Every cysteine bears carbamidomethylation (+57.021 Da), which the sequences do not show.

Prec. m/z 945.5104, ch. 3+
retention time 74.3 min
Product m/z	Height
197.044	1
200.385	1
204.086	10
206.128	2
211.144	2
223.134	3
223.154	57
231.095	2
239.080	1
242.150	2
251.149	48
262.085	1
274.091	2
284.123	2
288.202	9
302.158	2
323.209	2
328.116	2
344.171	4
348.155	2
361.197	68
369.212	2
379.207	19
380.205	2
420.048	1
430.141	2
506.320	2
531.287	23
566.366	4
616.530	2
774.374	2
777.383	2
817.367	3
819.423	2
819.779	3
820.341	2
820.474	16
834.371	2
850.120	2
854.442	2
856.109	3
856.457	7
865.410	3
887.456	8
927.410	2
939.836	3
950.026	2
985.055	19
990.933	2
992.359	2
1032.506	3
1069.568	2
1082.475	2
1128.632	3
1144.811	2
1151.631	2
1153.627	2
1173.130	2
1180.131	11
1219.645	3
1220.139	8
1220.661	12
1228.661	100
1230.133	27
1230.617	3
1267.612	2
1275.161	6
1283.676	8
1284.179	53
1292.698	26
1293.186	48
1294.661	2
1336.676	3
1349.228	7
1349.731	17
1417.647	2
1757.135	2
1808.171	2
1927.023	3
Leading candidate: HIQPGAFDTLDRLLELKLQDNELR
Match probability: 99%
Not ruled out: -
PTMs: none; Elemental formula: C125H204N36O39; Monoisotopic mass: 2833.5086 Da; Explained intensity: 70%; Bonds covered: 12 of 23; Organism: Homo sapiens; Order not shown by the fragments: A6-D8, T9-D11, R12-E15, L16-K17, Q19-D20, N21-E22, L23-R24
Matched peaks:
ion	m/z
y21(2+)	1228.661
b3-18	361.197
a2	223.154
y22-17(2+)	1284.179
b2	251.149
y22(2+)	1292.698
y4	531.287
y16(2+)	985.055
b3	379.207
y23(2+) M+1	1349.731
y13(2+)	820.474
y20(2+)	1180.131
y2	288.202
y22-18(2+)	1283.676
y7	887.456
y21-17(2+)	1220.139
y23(2+)	1349.228
y9	1128.632
p-17(3+)	939.836
y21-18(2+)	1219.645
int. IQ	242.150
y19(2+)	1151.631
y6	774.374

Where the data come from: The origin of the sample is Homo sapiens. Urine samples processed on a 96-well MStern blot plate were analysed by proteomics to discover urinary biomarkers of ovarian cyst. Recorded for this sample: material: urine; method: MStern blot, Q Exactive, 75 min gradient, DDA. The protein sample was treated with trypsin for digestion. Peptide fragmentation: HCD.